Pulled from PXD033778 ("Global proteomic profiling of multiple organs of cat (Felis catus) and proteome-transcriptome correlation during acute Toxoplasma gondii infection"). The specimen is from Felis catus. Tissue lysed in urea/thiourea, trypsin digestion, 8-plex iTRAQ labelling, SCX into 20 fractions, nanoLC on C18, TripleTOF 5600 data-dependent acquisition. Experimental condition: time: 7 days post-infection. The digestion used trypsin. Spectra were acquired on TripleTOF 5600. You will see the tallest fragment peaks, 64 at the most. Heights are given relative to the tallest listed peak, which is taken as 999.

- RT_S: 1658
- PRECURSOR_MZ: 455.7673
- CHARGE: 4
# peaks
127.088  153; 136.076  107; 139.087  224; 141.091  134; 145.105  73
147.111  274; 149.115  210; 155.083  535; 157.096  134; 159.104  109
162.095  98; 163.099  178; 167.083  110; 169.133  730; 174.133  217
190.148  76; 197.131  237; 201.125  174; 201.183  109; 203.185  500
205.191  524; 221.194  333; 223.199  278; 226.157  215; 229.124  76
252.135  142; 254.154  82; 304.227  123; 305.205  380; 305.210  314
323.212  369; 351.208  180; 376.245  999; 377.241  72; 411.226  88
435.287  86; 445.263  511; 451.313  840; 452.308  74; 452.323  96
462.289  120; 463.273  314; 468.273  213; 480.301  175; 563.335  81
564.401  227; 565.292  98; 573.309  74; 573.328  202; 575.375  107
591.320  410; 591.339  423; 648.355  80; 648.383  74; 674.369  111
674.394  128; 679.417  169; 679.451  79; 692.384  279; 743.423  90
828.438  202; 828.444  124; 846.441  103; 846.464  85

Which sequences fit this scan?
1. (+304.21)-ASQTPGPVVDLK(+304.21), 0.99

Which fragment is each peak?
451.313 is y1, 226.157 is y1(2+), 564.401 is y2, 679.417 is y3, 376.245 is b1, 463.273 is b2, 591.339 is b3, 692.384 is b4, 846.464 is b6, 445.263 is b2-18, 573.328 is b3-18, 674.369 is b4-18, 828.444 is b6-18, 435.287 is a2, 563.335 is a3, 565.292 is int. PGPVVD, 305.210 is whole tag